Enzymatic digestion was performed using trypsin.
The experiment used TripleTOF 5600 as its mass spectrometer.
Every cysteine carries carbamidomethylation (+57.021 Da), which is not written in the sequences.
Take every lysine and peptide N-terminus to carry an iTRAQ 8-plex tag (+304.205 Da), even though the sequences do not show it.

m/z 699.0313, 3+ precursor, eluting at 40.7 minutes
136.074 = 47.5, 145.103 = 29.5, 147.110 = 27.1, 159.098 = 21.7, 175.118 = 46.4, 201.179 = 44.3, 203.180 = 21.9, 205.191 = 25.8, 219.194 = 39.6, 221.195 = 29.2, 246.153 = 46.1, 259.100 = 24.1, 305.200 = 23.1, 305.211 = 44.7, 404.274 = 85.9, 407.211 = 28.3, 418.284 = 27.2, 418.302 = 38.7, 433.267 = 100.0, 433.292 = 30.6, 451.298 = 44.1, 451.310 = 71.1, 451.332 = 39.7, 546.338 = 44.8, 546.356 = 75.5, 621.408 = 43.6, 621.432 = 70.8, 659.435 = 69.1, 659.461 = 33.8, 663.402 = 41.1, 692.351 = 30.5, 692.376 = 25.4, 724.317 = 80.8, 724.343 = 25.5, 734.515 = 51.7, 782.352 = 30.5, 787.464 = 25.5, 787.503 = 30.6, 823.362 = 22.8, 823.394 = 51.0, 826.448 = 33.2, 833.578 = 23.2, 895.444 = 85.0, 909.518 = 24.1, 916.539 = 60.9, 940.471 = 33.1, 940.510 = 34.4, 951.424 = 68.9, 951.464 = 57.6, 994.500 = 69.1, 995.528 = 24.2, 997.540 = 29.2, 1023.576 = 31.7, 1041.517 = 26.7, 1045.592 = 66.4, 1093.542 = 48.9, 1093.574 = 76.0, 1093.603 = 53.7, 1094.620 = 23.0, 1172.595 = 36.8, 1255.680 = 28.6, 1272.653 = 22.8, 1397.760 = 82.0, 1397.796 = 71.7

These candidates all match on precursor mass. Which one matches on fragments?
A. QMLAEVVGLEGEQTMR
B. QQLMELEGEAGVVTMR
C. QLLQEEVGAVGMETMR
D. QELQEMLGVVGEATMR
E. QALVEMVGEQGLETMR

The answer is C, QLLQEEVGAVGMETMR.

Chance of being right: 0.99
Peak identities:
- y1+, 175.12
- y3+, 407.21
- y6+, 724.32
- y7+, 823.39
- y9+, 951.42
- b1+, 433.27
- b2+, 546.36
- b3+, 659.44
- b4+, 787.50
- b5+, 916.54
- b6+, 1045.59
- b9-NH3+, 1255.68
- intact tag, 305.21